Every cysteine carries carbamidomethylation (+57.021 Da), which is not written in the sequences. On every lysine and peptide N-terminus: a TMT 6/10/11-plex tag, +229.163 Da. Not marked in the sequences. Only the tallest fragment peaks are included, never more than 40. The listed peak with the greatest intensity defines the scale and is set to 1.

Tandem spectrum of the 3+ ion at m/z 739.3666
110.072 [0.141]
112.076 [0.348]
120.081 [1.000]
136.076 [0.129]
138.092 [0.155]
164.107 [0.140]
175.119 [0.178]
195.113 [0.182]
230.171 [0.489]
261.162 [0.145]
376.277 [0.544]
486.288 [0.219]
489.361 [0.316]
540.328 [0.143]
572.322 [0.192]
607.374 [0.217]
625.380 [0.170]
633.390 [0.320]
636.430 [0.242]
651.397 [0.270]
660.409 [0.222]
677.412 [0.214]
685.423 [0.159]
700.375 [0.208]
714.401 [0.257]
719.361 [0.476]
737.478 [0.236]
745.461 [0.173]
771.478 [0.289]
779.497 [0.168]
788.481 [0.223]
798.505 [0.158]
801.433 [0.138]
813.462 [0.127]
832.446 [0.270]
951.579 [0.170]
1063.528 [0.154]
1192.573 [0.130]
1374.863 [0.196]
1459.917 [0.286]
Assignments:
* 175.119 = y1 +R
* 486.288 = b2 +QQ
* 714.401 = b4 +LD
* 801.433 = b5 +S
* 1063.528 = b7 +FD
* 1192.573 = b8 +E
* 700.375 = y6-64
* 813.462 = y7-64
* 120.081 = imm F
* 230.171 = cleaved tag
Match: QQLDSFDEFIQM(ox)SVQR, strong
Modified residues: oxidation on M12
Chemical formula: C93[13C]4H151N24[15N]O32S
Calculated monoisotopic mass: 2215.0782 Da
Intensity explained: 30%
Bonds covered: 6 of 15
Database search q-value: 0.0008
Species: Homo sapiens
Order taken from the database: Q1-Q2, L3-D4, F6-D7, F9-Q15

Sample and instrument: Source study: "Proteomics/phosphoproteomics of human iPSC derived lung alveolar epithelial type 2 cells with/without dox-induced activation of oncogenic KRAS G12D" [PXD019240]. Sample species: Homo sapiens. Conditions of this sample: strain: iPSC line with NKX2-1 GFP and SFTPC tdTomato reporters; material: iPSC-derived alveolar epithelial type 2 cells; genotype: doxycycline-inducible KRAS G12D in AAVS1; extract: whole proteome; tmt mix: doxycycline vs vehicle. Proteolysis was carried out with trypsin. Spectrometer: Q Exactive HF-X. Peaks come from MaxQuant's processed lists, in which most multiply charged fragments are given as 1+.